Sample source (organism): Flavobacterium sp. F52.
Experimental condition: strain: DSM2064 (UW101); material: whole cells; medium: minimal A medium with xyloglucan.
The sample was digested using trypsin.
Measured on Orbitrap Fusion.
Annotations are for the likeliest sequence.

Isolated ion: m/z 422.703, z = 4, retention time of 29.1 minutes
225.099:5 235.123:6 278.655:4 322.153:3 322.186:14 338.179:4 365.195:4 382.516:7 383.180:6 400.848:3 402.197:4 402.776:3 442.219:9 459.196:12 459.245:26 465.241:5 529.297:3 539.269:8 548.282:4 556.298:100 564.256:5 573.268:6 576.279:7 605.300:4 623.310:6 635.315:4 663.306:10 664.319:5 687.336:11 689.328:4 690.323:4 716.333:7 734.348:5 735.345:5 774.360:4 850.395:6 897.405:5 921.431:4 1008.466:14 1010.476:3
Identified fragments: internal HS at 225.099 | y4++ at 278.655 | y2 at 322.186 | internal LHS at 338.179 | y9+++ at 382.516 | y3-NH3 at 442.219 | internal HSAY at 459.196 | y3 at 459.245 | internal DVLH at 465.241 | y4-NH3 at 539.269 | y4 at 556.298 | y9-H2O++ at 564.256 | y9++ at 573.268 | b6-NH3 at 663.306 | y5 at 687.336 | y6 at 850.395 | y7 at 921.431 | y8 at 1008.466
Hits:
* SQDVLHSAYMPHFR	99%
Molecular formula: C75H110N22O21S
Theoretical neutral mass: 1686.7937 Da
Bond coverage: 8 of 13
Measured neutral mass: 1686.783 Da